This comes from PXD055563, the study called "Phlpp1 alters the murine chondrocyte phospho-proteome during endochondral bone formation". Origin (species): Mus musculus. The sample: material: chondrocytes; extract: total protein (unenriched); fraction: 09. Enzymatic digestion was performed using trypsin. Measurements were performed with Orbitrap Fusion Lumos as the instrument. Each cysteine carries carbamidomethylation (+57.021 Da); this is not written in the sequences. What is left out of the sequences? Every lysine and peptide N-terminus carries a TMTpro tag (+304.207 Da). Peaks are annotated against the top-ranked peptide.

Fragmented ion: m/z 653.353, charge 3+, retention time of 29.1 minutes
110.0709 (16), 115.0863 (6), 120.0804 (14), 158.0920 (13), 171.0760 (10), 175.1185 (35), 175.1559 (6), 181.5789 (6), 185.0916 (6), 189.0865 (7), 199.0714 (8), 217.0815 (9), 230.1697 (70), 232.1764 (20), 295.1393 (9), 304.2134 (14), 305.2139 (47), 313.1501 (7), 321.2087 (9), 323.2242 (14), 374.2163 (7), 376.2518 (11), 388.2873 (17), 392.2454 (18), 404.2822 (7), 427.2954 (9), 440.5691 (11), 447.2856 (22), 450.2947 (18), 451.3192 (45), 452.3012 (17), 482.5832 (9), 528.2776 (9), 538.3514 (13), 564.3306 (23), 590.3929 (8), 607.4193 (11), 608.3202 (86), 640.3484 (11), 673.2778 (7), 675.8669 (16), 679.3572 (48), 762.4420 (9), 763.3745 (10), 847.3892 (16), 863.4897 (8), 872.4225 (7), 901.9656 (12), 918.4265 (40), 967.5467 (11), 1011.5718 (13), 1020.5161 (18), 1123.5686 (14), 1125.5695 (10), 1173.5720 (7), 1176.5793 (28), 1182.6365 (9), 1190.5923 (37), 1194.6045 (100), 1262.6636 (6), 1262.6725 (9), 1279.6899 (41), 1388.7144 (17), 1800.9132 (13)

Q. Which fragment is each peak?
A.
- 295.1393: int(PSQ-H2O)
- 304.2134: y2^2
- 305.2139: whole tag
- 313.1501: int(PSQ)
- 392.2454: b1
- 451.3192: y1
- 590.3929: y2-NH3
- 607.4193: y2
- 608.3202: b3
- 640.3484: y9^2
- 675.8669: y10^2
- 679.3572: b4
- 762.4420: y4-NH3
- 863.4897: y5-NH3
- 967.5467: y6
- 1182.6365: y8
- 1262.6636: y9-NH3
- 1279.6899: y9

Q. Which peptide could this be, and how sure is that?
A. STDAPSQSTGDRK - almost certain, 99%